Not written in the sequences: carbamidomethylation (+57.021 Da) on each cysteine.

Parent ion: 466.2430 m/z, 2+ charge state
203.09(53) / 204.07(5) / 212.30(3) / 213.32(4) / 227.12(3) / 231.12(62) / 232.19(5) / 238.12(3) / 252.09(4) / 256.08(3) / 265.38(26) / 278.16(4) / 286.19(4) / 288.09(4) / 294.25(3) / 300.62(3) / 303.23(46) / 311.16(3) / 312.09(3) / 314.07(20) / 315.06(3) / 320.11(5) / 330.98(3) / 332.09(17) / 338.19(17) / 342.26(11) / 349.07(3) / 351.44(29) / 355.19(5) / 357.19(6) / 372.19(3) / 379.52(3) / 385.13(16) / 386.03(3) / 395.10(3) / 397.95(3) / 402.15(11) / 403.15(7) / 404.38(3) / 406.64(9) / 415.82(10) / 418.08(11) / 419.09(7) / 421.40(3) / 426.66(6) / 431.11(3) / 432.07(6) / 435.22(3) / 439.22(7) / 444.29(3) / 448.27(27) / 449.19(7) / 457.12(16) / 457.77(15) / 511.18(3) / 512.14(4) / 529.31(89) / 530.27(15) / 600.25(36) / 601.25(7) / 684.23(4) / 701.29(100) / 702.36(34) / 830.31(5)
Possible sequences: {"TETAPEKR": 0.90}
Mods: none
Calculated monoisotopic mass: 930.4771 Da
Explained intensity: 70%
Cleavages seen: 5 of 7
Protein: Tyrosine--tRNA ligase 1 (tyrS1, P22326)
Protein positions: 287-294
Residues whose order the peaks leave open: P5-E6, K7-R8
Explained peaks: 203.09 [a2], 231.12 [b2], 265.38 [y4 2+], 286.19 [y2-NH3], 303.23 [y2], 314.07 [b3-H2O], 332.09 [b3], 342.26 [y6-H2O 2+], 351.44 [y6 2+], 385.13 [b4-H2O], 386.03 [b4-H2O M+1], 415.82 [y7 2+], 457.12 [p-H2O 2+], 511.18 [y4-H2O], 529.31 [y4], 530.27 [y4 M+1], 600.25 [y5], 701.29 [y6], 702.36 [y6 M+1]

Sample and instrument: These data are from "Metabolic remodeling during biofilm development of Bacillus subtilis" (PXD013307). Sampled organism(s): Bacillus subtilis subsp. subtilis NCIB 3610 = ATCC 6051 = DSM 10. Conditions of this sample: strain: NCIB 3610; material: pellicle biofilm cells; time: 28 h. Proteolysis was carried out with trypsin. Peptides were fragmented with HCD. Fragment m/z values are accurate only to about 0.5.